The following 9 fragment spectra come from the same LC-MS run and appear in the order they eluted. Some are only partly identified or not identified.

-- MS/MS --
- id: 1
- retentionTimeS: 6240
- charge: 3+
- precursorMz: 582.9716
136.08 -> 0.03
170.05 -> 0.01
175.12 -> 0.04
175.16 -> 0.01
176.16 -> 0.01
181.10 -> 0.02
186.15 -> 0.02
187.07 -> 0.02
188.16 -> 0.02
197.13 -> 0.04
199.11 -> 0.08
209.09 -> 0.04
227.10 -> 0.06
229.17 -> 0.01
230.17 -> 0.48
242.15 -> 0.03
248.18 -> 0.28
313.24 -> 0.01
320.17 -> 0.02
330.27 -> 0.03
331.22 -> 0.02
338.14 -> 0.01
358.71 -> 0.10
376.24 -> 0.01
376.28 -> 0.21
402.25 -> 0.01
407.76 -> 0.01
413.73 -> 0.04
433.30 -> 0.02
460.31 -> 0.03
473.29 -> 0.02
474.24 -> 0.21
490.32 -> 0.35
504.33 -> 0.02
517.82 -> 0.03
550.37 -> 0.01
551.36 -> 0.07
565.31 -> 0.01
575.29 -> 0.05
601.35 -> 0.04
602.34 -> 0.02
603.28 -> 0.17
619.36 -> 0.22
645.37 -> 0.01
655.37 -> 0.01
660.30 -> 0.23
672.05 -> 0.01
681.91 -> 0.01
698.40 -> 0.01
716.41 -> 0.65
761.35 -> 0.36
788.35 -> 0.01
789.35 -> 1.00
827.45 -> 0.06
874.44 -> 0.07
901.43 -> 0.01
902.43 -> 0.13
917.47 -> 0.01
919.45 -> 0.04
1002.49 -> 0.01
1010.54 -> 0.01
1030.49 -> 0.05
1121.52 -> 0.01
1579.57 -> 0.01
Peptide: [TMT6plex]-EDEGEIQPENK[TMT6plex] selected as M+1 - almost certain
Theoretical neutral mass: 1744.8885 Da
Share of listed intensity explained: 83%
Backbone bonds with an ion: 9 of 10
Stretches of unproven order: E1-D2
Assigned peaks: EG internal = 187.07; PE-CO internal = 199.11; PE-H2O internal = 209.09; PE internal = 227.10; cleaved tag = 230.17; IQ internal = 242.15; a1 = 331.22; y4^2 = 358.71; y1 = 376.28; y5-H2O^2 = 413.73; y2-NH3 = 473.29; b2 = 474.24; y2 = 490.32; a3 = 575.29; y3-H2O = 601.35; y3-NH3 = 602.34; b3 = 603.28; y3 = 619.36; b4 = 660.30; y4-H2O = 698.40; y4 = 716.41; a5 = 761.35; b5 = 789.35; y5-NH3 = 827.45; a6 = 874.44; b6 = 902.43; a7 = 1002.49; b7 = 1030.49

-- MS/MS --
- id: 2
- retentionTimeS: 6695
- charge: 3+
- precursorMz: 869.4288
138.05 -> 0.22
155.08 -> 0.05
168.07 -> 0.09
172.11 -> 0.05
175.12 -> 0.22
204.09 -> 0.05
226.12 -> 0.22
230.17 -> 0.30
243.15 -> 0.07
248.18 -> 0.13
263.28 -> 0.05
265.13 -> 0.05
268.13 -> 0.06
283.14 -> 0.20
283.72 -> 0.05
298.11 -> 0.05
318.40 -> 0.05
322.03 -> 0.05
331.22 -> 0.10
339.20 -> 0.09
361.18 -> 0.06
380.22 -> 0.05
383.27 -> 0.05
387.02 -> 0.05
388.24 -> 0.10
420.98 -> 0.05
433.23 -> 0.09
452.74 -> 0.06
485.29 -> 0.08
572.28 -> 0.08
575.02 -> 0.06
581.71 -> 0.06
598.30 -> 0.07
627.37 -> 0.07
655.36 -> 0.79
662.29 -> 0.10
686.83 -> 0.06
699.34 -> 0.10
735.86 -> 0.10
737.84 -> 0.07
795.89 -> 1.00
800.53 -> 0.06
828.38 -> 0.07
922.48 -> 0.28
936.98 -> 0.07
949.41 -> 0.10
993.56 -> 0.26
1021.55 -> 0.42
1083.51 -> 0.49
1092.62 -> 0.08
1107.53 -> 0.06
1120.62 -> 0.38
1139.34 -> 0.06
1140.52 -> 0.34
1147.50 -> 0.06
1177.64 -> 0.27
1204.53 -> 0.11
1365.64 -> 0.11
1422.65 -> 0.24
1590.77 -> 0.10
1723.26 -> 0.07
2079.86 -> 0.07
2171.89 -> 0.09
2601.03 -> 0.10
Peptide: [TMT6plex]-TGPP[Oxidation]GPP[Oxidation]GVVGPQGPTGETGPM[Oxidation]GER - about even / [TMT6plex]-TGPP[Oxidation]GPP[Oxidation]GVVGPQGPTGETGP[Oxidation]MGER - less likely
Assigned peaks, taking the likeliest candidate: y1 = 175.12; cleaved tag = 230.17; GPP[Oxidation] internal = 268.13; GPQ internal = 283.14; b1 = 331.22; y3 = 361.18; b2 = 388.24; b3 = 485.29; y6-CH4SO = 598.30; a5 = 627.37; b5 = 655.36; y6 = 662.29; y7-CH4SO = 699.34; y8-CH4SO = 828.38; b8 = 922.48; y9 = 949.41; a9 = 993.56; b9 = 1021.55; y11-CH4SO = 1083.51; a10 = 1092.62; b10 = 1120.62; y12-CH4SO = 1140.52; y11 = 1147.50; b11 = 1177.64; y12 = 1204.53; y14-CH4SO = 1365.64; y15-CH4SO = 1422.65

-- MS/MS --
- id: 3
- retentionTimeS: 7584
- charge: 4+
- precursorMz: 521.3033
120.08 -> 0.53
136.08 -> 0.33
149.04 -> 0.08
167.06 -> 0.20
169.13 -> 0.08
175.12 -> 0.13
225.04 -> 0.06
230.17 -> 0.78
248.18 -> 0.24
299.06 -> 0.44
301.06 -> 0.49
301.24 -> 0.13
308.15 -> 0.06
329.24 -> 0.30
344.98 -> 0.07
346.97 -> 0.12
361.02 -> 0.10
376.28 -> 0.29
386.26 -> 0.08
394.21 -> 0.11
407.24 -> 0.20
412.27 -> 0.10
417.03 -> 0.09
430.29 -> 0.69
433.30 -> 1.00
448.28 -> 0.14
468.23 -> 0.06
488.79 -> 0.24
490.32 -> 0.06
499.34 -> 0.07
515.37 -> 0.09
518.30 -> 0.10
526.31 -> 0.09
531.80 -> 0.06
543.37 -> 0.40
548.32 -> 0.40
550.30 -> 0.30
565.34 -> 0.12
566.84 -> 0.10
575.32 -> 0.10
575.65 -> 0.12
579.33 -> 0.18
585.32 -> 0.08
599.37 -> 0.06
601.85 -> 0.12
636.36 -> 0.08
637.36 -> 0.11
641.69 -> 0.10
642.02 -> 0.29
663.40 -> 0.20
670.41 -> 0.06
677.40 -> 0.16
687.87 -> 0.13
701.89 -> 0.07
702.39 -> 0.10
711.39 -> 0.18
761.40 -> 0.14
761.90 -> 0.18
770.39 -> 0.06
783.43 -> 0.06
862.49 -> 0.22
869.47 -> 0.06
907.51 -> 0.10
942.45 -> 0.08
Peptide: [TMT6plex]-VTIFGDRRPVYDGK[TMT6plex] selected as M+1 - almost certain
Theoretical neutral mass: 2080.1835 Da
Share of listed intensity explained: 58%
Backbone bonds with an ion: 9 of 13
Stretches of unproven order: F4-D6, P9-V10
Assigned peaks: F immonium = 120.08; Y immonium = 136.08; cleaved tag = 230.17; a1 = 301.24; b1 = 329.24; y1 = 376.28; y8^3 = 407.24; b2-H2O = 412.27; b2 = 430.29; y2 = 433.30; a3 = 515.37; b3 = 543.37; y3 = 548.32; b12^3 = 550.30; b8-NH3^2 = 579.33; y8-NH3^2 = 601.85; b10-NH3^2 = 677.40; y10-NH3^2 = 687.87; y4 = 711.39; y11-NH3^2 = 761.40; y11-NH3^2 13C = 761.90; b6 = 862.49; y6 = 907.51

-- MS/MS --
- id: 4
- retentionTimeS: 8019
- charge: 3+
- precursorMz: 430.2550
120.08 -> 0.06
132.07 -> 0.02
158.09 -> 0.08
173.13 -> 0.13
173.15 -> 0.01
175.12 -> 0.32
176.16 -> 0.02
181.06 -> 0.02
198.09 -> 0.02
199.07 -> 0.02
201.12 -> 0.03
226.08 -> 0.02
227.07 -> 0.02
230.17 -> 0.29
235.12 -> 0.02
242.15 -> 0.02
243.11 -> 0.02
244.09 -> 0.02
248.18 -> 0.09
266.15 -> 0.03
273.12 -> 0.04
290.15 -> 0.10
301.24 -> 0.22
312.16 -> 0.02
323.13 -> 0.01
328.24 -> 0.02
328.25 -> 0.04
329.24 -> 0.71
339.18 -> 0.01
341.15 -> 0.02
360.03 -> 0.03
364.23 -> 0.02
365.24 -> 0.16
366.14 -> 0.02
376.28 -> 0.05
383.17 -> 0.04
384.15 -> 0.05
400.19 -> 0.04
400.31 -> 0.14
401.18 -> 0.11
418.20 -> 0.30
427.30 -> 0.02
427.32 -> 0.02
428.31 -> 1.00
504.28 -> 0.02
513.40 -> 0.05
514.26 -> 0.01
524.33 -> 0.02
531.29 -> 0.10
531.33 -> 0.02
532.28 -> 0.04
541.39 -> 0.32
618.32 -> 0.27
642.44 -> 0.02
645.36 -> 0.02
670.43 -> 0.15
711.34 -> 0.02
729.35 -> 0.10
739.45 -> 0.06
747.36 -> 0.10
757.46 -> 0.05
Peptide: [TMT6plex]-VVIESLQDR selected as M+1 - almost certain
Theoretical neutral mass: 1286.7397 Da
Share of listed intensity explained: 83%
Backbone bonds with an ion: 8 of 8
Stretches of unproven order: none
Assigned peaks: y1-NH3 = 158.09; SL-CO internal = 173.13; y1 = 175.12; SL internal = 201.12; cleaved tag = 230.17; LQ internal = 242.15; QD internal = 244.09; y4^2 = 266.15; y2-NH3 = 273.12; y2 = 290.15; a1 = 301.24; b1 = 329.24; y3-H2O = 400.19; a2 = 400.31; y3-NH3 = 401.18; y3 = 418.20; b2 = 428.31; a3 = 513.40; y4-NH3 = 514.26; y4 = 531.29; b3 = 541.39; y5 = 618.32; a4 = 642.44; b4 = 670.43; y6-H2O = 729.35; b5-H2O = 739.45; y6 = 747.36; b5 = 757.46

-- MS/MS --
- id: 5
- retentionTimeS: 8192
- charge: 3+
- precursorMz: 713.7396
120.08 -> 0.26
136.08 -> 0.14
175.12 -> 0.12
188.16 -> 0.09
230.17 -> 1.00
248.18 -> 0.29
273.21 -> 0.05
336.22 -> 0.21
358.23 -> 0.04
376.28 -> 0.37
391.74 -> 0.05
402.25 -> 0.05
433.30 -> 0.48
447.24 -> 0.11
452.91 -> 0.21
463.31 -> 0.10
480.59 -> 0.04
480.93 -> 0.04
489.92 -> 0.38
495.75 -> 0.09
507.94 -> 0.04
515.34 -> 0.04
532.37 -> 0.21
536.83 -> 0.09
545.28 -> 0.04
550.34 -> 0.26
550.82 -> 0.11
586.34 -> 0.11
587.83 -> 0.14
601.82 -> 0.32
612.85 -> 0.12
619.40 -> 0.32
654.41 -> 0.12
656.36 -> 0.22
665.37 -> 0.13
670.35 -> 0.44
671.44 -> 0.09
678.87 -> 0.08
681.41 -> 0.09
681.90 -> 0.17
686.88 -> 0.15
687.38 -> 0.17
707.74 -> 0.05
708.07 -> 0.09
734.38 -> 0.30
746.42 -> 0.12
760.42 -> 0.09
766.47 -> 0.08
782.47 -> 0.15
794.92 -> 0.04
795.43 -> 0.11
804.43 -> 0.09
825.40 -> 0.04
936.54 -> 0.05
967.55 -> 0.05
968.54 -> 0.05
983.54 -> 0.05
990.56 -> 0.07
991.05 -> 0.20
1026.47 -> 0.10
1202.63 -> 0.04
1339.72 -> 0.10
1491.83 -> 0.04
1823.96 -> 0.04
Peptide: [TMT6plex]-ATLRQPGFASNFSVGK[TMT6plex] selected as M+1 - almost certain
Theoretical neutral mass: 2137.2050 Da
Share of listed intensity explained: 48%
Backbone bonds with an ion: 11 of 15
Stretches of unproven order: A1-T2, P6-F8, S10-N11
Assigned peaks: F immonium = 120.08; cleaved tag = 230.17; a1 = 273.21; b4^2 = 336.22; y1 = 376.28; b5-NH3^2 = 391.74; b2 = 402.25; y2 = 433.30; b3 = 515.34; y3 = 532.37; b8^2 = 550.82; b9^2 = 586.34; y4 = 619.40; b4-NH3 = 654.41; b4 = 671.44; b11^2 = 686.88; b11^2 13C = 687.38; parent-NH3^3 = 707.74; parent-NH3^3 13C = 708.07; b12^2 = 760.42; y5 = 766.47; b5-NH3 = 782.47; b13-H2O^2 = 794.92; b13-H2O^2 13C = 795.43; b7-NH3 = 936.54; y7 = 967.55; y11 = 1339.72

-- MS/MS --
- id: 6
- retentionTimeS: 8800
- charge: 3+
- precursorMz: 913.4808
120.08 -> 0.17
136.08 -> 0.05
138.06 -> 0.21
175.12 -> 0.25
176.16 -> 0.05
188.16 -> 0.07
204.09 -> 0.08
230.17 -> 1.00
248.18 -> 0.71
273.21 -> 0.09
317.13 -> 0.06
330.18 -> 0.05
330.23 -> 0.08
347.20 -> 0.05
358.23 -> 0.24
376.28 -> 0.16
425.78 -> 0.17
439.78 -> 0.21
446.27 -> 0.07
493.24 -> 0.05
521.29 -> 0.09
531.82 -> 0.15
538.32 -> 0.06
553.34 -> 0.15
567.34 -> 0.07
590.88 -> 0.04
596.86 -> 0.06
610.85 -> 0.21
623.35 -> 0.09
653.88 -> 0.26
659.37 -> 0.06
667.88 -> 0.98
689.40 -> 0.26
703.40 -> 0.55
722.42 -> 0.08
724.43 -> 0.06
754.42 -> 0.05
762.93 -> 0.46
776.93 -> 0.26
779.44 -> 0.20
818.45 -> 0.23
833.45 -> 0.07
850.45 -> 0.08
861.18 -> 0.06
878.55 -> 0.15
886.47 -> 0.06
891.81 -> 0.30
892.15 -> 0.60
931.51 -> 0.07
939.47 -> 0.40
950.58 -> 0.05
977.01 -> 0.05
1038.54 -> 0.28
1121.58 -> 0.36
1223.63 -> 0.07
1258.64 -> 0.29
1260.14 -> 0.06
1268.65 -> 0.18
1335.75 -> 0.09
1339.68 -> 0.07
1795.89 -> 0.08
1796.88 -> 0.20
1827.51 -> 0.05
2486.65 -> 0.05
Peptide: [TMT6plex]-QYK[TMT6plex]PSASNAFM[Oxidation]VC[Carbamidomethyl]GVLYATR selected as M+1 - almost certain
Theoretical neutral mass: 2736.4133 Da
Share of listed intensity explained: 63%
Backbone bonds with an ion: 16 of 19
Stretches of unproven order: P4-S5, L16-Y17, A18-T19
Assigned peaks: F immonium = 120.08; Y immonium = 136.08; y1 = 175.12; cleaved tag = 230.17; VC[Carbamidomethyl]G internal = 317.13; y3-NH3 = 330.18; a1 = 330.23; y3 = 347.20; b1 = 358.23; b3^2 = 439.78; y4-NH3 = 493.24; b2 = 521.29; b5^2 = 531.82; b6^2 = 567.34; b7^2 = 610.85; y5 = 623.35; b8-NH3^2 = 659.37; b8^2 = 667.88; b9^2 = 703.40; y6 = 722.42; b10^2 = 776.93; y7 = 779.44; b11^2 = 850.45; b3 = 878.55; parent-CH4SO^3 = 891.81; parent-CH4SO^3 13C = 892.15; y8 = 939.47; y9 = 1038.54; y10-CH4SO = 1121.58; y11-CH4SO = 1268.65; y12-CH4SO = 1339.68; y17-CH4SO = 1795.89

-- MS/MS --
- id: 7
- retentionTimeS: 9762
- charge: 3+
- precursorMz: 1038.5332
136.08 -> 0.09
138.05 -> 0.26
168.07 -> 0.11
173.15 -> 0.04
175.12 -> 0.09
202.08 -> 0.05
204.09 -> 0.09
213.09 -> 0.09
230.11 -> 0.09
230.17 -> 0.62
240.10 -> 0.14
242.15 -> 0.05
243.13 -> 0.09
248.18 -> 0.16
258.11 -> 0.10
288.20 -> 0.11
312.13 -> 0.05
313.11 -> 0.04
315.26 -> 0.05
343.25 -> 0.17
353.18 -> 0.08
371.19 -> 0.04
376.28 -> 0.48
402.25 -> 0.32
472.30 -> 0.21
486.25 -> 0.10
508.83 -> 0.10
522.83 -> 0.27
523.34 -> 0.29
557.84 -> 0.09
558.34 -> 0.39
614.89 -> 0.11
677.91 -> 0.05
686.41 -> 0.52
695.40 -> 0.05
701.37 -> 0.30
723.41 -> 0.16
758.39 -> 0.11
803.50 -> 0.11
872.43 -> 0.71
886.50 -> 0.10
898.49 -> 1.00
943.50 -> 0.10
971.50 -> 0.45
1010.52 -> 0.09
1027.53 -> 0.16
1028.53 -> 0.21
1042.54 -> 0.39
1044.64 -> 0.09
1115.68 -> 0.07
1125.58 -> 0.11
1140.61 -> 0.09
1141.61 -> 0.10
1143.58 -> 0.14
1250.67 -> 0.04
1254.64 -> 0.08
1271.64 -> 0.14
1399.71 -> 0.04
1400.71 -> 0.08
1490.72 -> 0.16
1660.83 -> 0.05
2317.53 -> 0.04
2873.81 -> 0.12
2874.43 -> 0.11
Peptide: [TMT6plex]-TK[TMT6plex]DLQAIC[Carbamidomethyl]GISC[Carbamidomethyl]DELSSM[Oxidation]VLELR selected as M+1 - more likely than not
Assigned peaks: y1 = 175.12; cleaved tag = 230.17; y2 = 288.20; b3^2 = 402.25; b5^2 = 522.83; b6^2 = 558.34; b7^2 = 614.89; b9^2 = 723.41; b3 = 803.50; y8-CH4SO = 886.50; b5 = 1044.64; b6 = 1115.68; b16^2 = 1125.58; y15-CH4SO = 1660.83

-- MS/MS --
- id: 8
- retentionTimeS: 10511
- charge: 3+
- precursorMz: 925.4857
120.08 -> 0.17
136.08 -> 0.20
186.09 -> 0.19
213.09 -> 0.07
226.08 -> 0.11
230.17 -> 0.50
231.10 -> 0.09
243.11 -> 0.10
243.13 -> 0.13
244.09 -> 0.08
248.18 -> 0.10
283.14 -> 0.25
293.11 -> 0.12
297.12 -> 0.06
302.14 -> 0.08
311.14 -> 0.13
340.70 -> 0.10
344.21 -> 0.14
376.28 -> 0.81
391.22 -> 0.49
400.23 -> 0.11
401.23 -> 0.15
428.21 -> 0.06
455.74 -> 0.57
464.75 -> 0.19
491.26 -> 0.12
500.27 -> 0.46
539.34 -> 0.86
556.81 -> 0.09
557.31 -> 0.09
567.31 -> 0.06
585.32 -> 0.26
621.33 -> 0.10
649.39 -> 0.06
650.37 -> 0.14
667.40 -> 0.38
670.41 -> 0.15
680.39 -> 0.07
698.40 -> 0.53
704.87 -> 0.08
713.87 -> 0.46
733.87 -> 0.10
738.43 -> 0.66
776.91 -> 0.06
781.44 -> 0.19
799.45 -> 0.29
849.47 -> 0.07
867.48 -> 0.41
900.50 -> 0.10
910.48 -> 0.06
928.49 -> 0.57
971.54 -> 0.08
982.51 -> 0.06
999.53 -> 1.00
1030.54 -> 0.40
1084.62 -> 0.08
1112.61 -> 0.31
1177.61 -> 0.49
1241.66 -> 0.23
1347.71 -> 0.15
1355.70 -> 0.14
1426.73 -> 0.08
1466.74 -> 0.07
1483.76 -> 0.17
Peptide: [TMT6plex]-NGPSLTEALENAGIFYEAQYK[TMT6plex] selected as M+1 - almost certain
Theoretical neutral mass: 2772.4376 Da
Share of listed intensity explained: 78%
Backbone bonds with an ion: 19 of 20
Stretches of unproven order: P3-S4
Assigned peaks: F immonium = 120.08; Y immonium = 136.08; NA internal = 186.09; TE-H2O internal = 213.09; EN-H2O internal = 226.08; cleaved tag = 230.17; TE internal = 231.10; NAG internal = 243.11; LE internal = 243.13; EN internal = 244.09; FY-CO internal = 283.14; YE internal = 293.11; TEA internal = 302.14; FY internal = 311.14; b1 = 344.21; y1 = 376.28; b2 = 401.23; ALEN internal = 428.21; y2 = 539.34; b4-H2O = 567.31; b4 = 585.32; y3-H2O = 649.39; y3-NH3 = 650.37; y3 = 667.40; a5 = 670.41; b5-H2O = 680.39; b5 = 698.40; y4 = 738.43; b6-H2O = 781.44; b6 = 799.45; y5-H2O = 849.47; y5 = 867.48; a7 = 900.50; b7-H2O = 910.48; b7 = 928.49; a8 = 971.54; b8-NH3 = 982.51; b8 = 999.53; y6 = 1030.54; a9 = 1084.62; b9 = 1112.61; y7 = 1177.61; b10 = 1241.66; y9 = 1347.71; b11 = 1355.70; b12 = 1426.73; b13-NH3 = 1466.74; b13 = 1483.76

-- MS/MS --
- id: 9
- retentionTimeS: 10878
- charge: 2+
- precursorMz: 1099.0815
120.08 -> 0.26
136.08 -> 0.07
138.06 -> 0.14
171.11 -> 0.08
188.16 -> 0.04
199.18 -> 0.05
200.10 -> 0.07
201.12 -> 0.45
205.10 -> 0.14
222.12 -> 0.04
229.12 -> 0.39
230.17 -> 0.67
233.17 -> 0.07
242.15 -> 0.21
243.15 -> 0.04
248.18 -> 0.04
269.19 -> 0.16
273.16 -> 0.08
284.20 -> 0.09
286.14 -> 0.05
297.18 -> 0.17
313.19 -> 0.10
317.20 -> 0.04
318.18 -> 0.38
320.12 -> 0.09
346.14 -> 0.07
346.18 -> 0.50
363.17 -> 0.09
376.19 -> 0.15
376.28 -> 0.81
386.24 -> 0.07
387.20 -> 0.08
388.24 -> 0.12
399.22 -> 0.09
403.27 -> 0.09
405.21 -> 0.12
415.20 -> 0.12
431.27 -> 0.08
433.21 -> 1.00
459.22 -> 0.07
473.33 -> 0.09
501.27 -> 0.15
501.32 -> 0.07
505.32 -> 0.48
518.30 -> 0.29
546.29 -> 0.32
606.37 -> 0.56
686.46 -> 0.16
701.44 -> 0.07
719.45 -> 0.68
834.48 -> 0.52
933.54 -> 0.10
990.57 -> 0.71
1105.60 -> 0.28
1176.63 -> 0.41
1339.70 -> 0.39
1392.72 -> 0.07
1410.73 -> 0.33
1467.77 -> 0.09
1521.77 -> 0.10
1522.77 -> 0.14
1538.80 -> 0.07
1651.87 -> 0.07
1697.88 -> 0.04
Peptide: DIFGLLQAYADGVDLTEK[TMT6plex] - almost certain
Theoretical neutral mass: 2196.1517 Da
Share of listed intensity explained: 80%
Backbone bonds with an ion: 16 of 17
Stretches of unproven order: D1-I2
Assigned peaks: F immonium = 120.08; Y immonium = 136.08; GL internal = 171.11; QA internal = 200.10; a2 = 201.12; FG internal = 205.10; b2 = 229.12; cleaved tag = 230.17; LQ internal = 242.15; GLL internal = 284.20; LQA internal = 313.19; IFG internal = 318.18; QAY internal = 363.17; b3 = 376.19; y1 = 376.28; a4 = 405.21; b4-H2O = 415.20; IFGL internal = 431.27; b4 = 433.21; y2 = 505.32; a5 = 518.30; b5 = 546.29; y3 = 606.37; y4-H2O = 701.44; y4 = 719.45; y5 = 834.48; y6 = 933.54; y7 = 990.57; y8 = 1105.60; y9 = 1176.63; y10 = 1339.70; y11-H2O = 1392.72; y11 = 1410.73; y12-NH3 = 1521.77; y12-NH3 13C = 1522.77; y12 = 1538.80; y13 = 1651.87

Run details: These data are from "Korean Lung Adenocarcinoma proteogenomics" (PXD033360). Sample origin: Homo sapiens. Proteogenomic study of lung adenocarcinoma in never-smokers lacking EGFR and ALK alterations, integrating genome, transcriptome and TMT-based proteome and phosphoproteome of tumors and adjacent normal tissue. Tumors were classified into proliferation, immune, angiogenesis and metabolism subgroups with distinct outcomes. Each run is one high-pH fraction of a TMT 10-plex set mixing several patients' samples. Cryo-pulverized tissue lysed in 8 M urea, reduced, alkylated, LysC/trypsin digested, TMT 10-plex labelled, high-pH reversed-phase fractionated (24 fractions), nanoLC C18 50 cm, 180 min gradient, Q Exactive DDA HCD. Conditions of this sample: material: lung tissue; clinical group: never-smoker lung adenocarcinoma without EGFR or ALK alteration; extract: tryptic peptides, high-pH reversed-phase fraction, global proteome; fraction: 20. Digestion protease: trypsin. Data were collected with HCD fragmentation on Q Exactive.